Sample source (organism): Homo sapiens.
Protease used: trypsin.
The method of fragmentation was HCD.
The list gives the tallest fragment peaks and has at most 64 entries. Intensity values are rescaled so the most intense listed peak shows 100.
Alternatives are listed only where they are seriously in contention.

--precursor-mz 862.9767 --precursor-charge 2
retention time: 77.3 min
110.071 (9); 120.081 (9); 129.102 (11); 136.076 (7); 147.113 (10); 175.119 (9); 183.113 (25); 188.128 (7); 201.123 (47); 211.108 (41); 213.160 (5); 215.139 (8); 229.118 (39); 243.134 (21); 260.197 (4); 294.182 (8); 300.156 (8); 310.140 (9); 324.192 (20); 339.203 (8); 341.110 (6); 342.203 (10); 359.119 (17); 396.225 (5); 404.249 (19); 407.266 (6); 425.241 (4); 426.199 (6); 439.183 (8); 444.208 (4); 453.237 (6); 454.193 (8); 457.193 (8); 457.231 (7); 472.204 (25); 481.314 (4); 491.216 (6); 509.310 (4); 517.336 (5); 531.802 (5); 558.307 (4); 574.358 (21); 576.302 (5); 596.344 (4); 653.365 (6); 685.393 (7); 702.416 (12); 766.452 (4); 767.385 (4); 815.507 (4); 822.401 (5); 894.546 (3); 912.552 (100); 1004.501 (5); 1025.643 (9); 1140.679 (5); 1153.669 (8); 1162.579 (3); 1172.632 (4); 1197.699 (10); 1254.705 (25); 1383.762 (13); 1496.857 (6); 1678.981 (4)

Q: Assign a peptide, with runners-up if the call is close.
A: (+42.01)-SVLEGGDIPLQGLSGLK
Chance of being right: 0.99

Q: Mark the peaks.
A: {"y1-18": 129.10, "y1": 147.11, "a2": 201.12, "b2-18": 211.11, "int(VL)": 213.16, "int(LE-28)": 215.14, "b2": 229.12, "int(LE)": 243.13, "y2": 260.20, "int(LEG)": 300.16, "b3-18": 324.19, "int(PLQ)": 339.20, "b3": 342.20, "int(EGGD)": 359.12, "int(PLQG)": 396.23, "y4": 404.25, "b4-18": 453.24, "int(PLQGL)": 509.31, "y5": 517.34, "y6": 574.36, "int(PLQGLS)": 596.34, "y7-17": 685.39, "y7": 702.42, "y8": 815.51, "y9-18": 894.55, "y9": 912.55, "y10": 1025.64, "y11": 1140.68, "y12": 1197.70, "y13": 1254.71, "y14": 1383.76, "y15": 1496.86}

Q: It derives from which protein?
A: Sorbin and SH3 domain-containing protein 1 (SORBS1, Q9BX66), residues 684 to 700.

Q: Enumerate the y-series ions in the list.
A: y1, y2, y4, y5, y6, y7, y8, y9, y10, y11, y12, y13, y14 and y15.

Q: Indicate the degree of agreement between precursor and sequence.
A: Since the calculated m/z is 862.9751, the error works out to +1.9 ppm.

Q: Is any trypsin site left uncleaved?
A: None.